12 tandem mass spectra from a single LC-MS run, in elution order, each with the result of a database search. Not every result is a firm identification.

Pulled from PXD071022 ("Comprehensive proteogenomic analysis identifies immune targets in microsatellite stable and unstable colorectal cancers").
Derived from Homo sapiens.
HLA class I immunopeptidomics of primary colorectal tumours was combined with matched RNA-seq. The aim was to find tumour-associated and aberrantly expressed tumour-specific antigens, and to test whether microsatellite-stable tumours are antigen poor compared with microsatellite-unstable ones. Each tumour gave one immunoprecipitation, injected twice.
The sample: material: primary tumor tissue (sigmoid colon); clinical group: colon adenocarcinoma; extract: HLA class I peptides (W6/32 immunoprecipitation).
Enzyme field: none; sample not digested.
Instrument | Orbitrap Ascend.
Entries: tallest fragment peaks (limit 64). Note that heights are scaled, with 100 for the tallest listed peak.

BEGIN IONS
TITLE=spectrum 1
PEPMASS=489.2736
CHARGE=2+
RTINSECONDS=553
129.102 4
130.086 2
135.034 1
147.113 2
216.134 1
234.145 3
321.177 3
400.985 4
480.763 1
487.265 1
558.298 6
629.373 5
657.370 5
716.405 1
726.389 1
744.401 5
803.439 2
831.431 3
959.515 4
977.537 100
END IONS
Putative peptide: RTSAAAVSSK
How sure: near certain, 99%
Mods: none | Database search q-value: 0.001 | Protein: Dedicator of cytokinesis protein 8 (DOCK8, Q8NF50) | Protein positions: 885-894 | Observed mass: 976.533 Da
Annotated peaks:
m/z 129.102: y1-H2O
m/z 130.086: y1-NH3
m/z 147.113: y1
m/z 216.134: y2-H2O
m/z 234.145: y2
m/z 321.177: y3
m/z 480.763: precursor-NH3++
m/z 487.265: b5
m/z 558.298: b6
m/z 629.373: a7
m/z 657.370: b7
m/z 716.405: a8
m/z 726.389: b8-H2O
m/z 744.401: b8
m/z 803.439: a9
m/z 831.431: b9
m/z 977.537: precursor

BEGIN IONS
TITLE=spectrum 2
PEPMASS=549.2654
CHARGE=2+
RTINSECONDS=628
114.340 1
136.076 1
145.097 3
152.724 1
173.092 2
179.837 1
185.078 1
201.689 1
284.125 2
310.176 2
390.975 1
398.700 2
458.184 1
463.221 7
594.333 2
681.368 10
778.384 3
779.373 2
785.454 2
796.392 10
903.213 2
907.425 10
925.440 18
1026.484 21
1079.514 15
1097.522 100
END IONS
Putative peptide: ATEDSQRYK
How sure: near certain, 99%
Mods: none | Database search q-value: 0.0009 | Protein: Protein yippee-like 5 (YPEL5, P62699) | Protein positions: 87-95 | Observed mass: 1096.516 Da
Annotated peaks:
m/z 136.076: imm. Y
m/z 145.097: a2
m/z 173.092: b2
m/z 284.125: b3-H2O
m/z 310.176: y2
m/z 398.700: y6++
m/z 463.221: y7++
m/z 594.333: y4
m/z 681.368: y5
m/z 778.384: y6-H2O
m/z 779.373: y6-NH3
m/z 796.392: y6
m/z 907.425: y7-H2O
m/z 925.440: y7
m/z 1026.484: y8
m/z 1097.522: precursor

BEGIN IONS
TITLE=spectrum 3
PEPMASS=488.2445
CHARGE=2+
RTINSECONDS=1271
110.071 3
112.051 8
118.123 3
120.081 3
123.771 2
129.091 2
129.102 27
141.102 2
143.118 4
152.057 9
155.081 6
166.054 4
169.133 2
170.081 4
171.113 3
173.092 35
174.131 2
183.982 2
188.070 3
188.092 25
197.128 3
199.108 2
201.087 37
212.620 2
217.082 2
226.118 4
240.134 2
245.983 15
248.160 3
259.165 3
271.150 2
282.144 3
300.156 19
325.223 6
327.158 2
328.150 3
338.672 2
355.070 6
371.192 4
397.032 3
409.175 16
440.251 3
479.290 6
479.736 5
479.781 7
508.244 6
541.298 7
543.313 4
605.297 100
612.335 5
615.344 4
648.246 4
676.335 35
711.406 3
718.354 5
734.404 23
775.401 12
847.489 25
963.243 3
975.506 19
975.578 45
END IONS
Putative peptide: AEVAPVKDM(+15.99)
How sure: near certain, 99%
Mods: oxidation on M9 | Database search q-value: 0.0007 | Protein: Microtubule-associated protein 4 (MAP4, P27816) | Protein positions: 470-478 | Observed mass: 974.474 Da
Annotated peaks:
m/z 143.118: internal VA-CO
m/z 166.054: y1
m/z 169.133: internal PV-CO
m/z 171.113: internal VA
m/z 173.092: a2
m/z 197.128: internal PV
m/z 201.087: b2
m/z 217.082: y2-CH4SO
m/z 282.144: b3-H2O
m/z 300.156: b3
m/z 325.223: internal PVK
m/z 338.672: y6++
m/z 371.192: b4
m/z 409.175: y3
m/z 440.251: internal PVKD
m/z 479.736: precursor-NH3++
m/z 508.244: y4
m/z 541.298: y5-CH4SO
m/z 605.297: y5
m/z 612.335: y6-CH4SO
m/z 676.335: y6
m/z 711.406: y7-CH4SO
m/z 775.401: y7

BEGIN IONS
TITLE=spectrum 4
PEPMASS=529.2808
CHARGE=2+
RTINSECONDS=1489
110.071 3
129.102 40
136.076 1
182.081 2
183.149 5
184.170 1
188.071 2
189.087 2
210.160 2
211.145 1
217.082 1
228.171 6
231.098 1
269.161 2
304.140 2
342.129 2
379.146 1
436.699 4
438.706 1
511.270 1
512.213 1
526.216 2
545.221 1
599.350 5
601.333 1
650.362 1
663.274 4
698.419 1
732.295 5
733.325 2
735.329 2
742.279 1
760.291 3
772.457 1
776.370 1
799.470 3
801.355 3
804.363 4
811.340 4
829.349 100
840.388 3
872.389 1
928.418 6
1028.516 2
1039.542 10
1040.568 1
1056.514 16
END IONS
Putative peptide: EETVTTKHI
How sure: very likely, 90%
Mods: none | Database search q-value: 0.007 | Protein: Clathrin interactor 1 (CLINT1, Q14677) | Protein positions: 254-262 | Observed mass: 1056.547 Da
Annotated peaks:
m/z 110.071: imm. H
m/z 231.098: a2
m/z 269.161: y2
m/z 342.129: b3-H2O
m/z 599.350: y5
m/z 698.419: y6
m/z 799.470: y7

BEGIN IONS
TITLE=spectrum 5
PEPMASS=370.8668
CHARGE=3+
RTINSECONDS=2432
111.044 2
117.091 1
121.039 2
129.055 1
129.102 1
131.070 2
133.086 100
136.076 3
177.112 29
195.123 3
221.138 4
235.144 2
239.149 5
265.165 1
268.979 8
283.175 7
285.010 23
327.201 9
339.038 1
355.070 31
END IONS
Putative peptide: VYVDKVEKM
How sure: toss-up, 60%
Observed mass: 1109.579 Da
Annotated peaks:
m/z 136.076: imm. Y
m/z 235.144: a2

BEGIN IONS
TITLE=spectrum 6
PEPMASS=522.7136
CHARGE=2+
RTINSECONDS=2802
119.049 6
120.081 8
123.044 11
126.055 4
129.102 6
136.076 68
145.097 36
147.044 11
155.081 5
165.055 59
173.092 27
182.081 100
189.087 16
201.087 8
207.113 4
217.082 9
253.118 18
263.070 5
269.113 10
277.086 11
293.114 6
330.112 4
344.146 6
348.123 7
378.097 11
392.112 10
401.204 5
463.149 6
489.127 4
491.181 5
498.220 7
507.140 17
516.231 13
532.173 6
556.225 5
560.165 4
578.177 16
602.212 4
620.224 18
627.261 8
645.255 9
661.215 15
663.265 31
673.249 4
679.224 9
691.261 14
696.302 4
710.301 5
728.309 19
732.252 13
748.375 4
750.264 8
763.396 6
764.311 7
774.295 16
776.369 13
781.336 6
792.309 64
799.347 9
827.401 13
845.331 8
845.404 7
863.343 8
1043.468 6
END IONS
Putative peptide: TAIDDM(+15.99)EAY
How sure: near certain, 99%
Mods: oxidation on M6 | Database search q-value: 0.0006 | Protein: Deoxynucleoside triphosphate triphosphohydrolase SAMHD1 (SAMHD1, Q9Y3Z3) | Protein positions: 411-419 | Observed mass: 1043.413 Da
Annotated peaks:
m/z 136.076: imm. Y
m/z 145.097: a2
m/z 155.081: b2-H2O
m/z 173.092: b2
m/z 182.081: y1
m/z 201.087: internal EA
m/z 253.118: y2
m/z 263.070: internal DM(+15.99)
m/z 277.086: internal M(+15.99)E
m/z 330.112: internal M(+15.99)EA-H2O
m/z 344.146: internal IDD
m/z 348.123: internal M(+15.99)EA
m/z 378.097: internal DDM(+15.99)
m/z 392.112: internal DM(+15.99)E
m/z 401.204: b4
m/z 463.149: internal DM(+15.99)EA
m/z 491.181: internal IDDM(+15.99)
m/z 498.220: b5-H2O
m/z 507.140: internal DDM(+15.99)E
m/z 516.231: b5
m/z 645.255: b6-H2O
m/z 663.265: b6
m/z 728.309: b7-CH4SO
m/z 764.311: a7
m/z 774.295: b7-H2O
m/z 792.309: b7
m/z 799.347: b8-CH4SO
m/z 845.331: b8-H2O
m/z 863.343: b8

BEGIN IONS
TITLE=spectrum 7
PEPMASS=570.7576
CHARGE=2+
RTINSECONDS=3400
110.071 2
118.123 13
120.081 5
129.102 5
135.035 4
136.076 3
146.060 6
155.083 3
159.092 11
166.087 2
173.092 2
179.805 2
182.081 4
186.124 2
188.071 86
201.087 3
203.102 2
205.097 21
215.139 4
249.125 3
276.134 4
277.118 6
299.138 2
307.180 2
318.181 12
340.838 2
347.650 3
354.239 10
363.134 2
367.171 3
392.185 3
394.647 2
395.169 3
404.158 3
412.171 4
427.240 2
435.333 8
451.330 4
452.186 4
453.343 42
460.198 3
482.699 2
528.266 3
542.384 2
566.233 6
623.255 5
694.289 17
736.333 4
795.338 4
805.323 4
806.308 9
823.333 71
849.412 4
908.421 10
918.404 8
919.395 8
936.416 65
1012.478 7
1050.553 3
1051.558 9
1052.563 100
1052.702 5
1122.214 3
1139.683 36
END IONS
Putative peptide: AEGHGNQELW
How sure: near certain, 99%
Mods: none | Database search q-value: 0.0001 | Protein: Neurobeachin-like protein 2 (NBEAL2, Q6ZNJ1) | Protein positions: 1536-1545 | Observed mass: 1139.501 Da
Annotated peaks:
m/z 110.071: imm. H
m/z 159.092: imm. W
m/z 173.092: a2
m/z 201.087: b2
m/z 205.097: y1
m/z 318.181: y2
m/z 347.650: b7++
m/z 367.171: a4
m/z 395.169: b4
m/z 412.171: b8++
m/z 452.186: b5
m/z 460.198: b9-NH3++
m/z 566.233: b6
m/z 694.289: b7
m/z 795.338: a8
m/z 805.323: b8-H2O
m/z 806.308: b8-NH3
m/z 823.333: b8
m/z 908.421: a9
m/z 918.404: b9-H2O
m/z 919.395: b9-NH3
m/z 936.416: b9

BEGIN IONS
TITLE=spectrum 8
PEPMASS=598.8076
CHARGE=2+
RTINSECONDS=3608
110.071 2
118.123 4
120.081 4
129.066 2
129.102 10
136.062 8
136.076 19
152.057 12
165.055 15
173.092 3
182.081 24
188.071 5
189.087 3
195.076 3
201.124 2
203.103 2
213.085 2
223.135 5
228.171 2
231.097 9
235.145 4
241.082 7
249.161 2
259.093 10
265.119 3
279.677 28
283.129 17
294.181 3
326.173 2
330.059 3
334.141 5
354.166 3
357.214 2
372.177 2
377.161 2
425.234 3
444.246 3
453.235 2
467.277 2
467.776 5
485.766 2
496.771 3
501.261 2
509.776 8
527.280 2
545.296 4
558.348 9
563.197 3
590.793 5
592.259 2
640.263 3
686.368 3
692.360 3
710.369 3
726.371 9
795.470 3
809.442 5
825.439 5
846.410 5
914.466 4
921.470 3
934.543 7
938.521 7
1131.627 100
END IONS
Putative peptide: EEIVKEVSTY
How sure: near certain, 99%
Mods: none | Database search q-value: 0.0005 | Observed mass: 1195.601 Da
Annotated peaks:
m/z 136.076: imm. Y
m/z 182.081: y1
m/z 231.097: a2
m/z 241.082: b2-H2O
m/z 259.093: b2
m/z 265.119: y2-H2O
m/z 283.129: y2
m/z 354.166: b3-H2O
m/z 357.214: internal VKE
m/z 372.177: b3
m/z 444.246: internal KEVS
m/z 453.235: b4-H2O
m/z 710.369: b6-H2O
m/z 726.371: y6
m/z 809.442: b7-H2O
m/z 825.439: y7
m/z 938.521: y8

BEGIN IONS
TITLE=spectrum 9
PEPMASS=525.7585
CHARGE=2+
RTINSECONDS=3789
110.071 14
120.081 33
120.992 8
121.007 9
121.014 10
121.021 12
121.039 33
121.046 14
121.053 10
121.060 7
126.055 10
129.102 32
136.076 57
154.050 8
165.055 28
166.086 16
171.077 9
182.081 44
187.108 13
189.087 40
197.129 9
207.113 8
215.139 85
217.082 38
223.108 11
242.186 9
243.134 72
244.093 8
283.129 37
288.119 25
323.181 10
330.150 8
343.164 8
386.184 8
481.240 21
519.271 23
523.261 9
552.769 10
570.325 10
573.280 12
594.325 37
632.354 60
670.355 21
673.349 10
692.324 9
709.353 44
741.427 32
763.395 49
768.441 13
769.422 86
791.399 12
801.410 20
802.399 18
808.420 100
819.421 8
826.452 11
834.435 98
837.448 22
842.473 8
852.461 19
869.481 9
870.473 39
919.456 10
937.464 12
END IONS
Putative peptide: SEAMLNRVM
How sure: near certain, 99%
Mods: none | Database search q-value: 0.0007 | Observed mass: 1049.502 Da
Annotated peaks:
m/z 189.087: a2
m/z 217.082: b2
m/z 288.119: b3
m/z 519.271: y4
m/z 632.354: y5
m/z 763.395: y6
m/z 834.435: y7
Another precursor seems to contribute: LEVDLKNGY [z=2] - y1 182.081, b2 243.134, y4 481.240, y5 594.325, y6 709.353, y7 808.420, y8 937.464

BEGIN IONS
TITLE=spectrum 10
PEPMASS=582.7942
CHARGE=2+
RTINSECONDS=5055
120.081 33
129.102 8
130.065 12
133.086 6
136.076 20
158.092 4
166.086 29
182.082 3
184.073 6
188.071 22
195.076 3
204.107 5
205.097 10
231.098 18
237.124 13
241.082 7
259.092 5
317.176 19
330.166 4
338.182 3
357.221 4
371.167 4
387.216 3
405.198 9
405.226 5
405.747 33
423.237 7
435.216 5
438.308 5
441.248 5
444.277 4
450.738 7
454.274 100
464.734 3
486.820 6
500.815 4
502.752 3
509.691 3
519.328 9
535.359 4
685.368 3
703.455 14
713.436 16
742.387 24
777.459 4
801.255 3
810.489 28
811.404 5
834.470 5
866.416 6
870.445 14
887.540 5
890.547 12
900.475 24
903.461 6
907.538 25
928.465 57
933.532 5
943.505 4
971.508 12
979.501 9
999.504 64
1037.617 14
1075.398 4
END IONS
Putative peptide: NAIRETGWAF
How sure: near certain, 99%
Mods: none | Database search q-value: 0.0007 | Protein: Putative phospholipase B-like 2 (PLBD2, Q8NHP8) | Protein positions: 91-100 | Observed mass: 1163.574 Da
Annotated peaks:
m/z 120.081: imm. F
m/z 158.092: a2
m/z 166.086: y1
m/z 237.124: y2
m/z 464.734: b8++
m/z 685.368: b6
m/z 742.387: b7
m/z 866.416: y7
m/z 900.475: a8
m/z 928.465: b8
m/z 971.508: a9
m/z 979.501: y8
m/z 999.504: b9

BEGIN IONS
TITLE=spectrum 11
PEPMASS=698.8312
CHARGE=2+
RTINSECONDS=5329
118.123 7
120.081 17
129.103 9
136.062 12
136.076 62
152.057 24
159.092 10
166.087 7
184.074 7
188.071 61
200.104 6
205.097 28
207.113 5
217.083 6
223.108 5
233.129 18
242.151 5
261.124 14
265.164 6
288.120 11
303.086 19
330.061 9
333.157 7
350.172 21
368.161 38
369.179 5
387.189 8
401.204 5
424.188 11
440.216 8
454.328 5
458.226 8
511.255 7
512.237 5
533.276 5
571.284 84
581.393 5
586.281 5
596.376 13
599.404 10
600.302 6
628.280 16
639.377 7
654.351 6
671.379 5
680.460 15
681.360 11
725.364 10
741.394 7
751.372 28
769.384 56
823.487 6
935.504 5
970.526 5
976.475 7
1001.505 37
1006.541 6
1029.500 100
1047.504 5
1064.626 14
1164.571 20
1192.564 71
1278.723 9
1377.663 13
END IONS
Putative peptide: REGIDPTPYYW
How sure: very likely, 90%
Mods: none | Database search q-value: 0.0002 | Protein: Asparagine--tRNA ligase, cytoplasmic (NARS1, O43776) | Protein positions: 491-501 | Observed mass: 1395.648 Da
Annotated peaks:
m/z 136.076: imm. Y
m/z 159.092: imm. W
m/z 205.097: y1
m/z 233.129: internal PY-CO
m/z 261.124: internal PY
m/z 368.161: y2
m/z 424.188: internal PYY
m/z 571.284: b5
m/z 628.280: y4
m/z 741.394: a7
m/z 751.372: b7-H2O
m/z 769.384: b7
m/z 1001.505: a9
m/z 1029.500: b9
m/z 1164.571: a10
m/z 1192.564: b10

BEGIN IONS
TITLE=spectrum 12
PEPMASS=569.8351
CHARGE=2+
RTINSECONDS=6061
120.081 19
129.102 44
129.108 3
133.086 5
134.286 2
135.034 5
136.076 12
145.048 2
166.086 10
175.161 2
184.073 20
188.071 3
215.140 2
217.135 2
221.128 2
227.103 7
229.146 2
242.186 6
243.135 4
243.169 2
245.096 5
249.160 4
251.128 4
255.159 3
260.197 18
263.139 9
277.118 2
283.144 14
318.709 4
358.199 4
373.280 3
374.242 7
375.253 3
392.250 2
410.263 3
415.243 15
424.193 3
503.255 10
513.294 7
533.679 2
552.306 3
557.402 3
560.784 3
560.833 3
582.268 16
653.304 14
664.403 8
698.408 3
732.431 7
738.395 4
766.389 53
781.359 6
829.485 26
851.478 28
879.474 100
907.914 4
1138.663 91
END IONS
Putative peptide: RYFDALLKL
How sure: near certain, 98%
Mods: none | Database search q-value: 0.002 | Protein: Ras GTPase-activating-like protein IQGAP3 (IQGAP3, Q86VI3) | Protein positions: 483-491 | Observed mass: 1137.656 Da
Annotated peaks:
m/z 120.081: imm. F
m/z 136.076: imm. Y
m/z 242.186: y2-H2O
m/z 243.169: y2-NH3
m/z 260.197: y2
m/z 373.280: y3
m/z 557.402: y5
m/z 560.833: precursor-H2O++
m/z 582.268: b4
m/z 653.304: b5
m/z 738.395: a6
m/z 766.389: b6
m/z 851.478: a7
m/z 879.474: b7
m/z 1138.663: precursor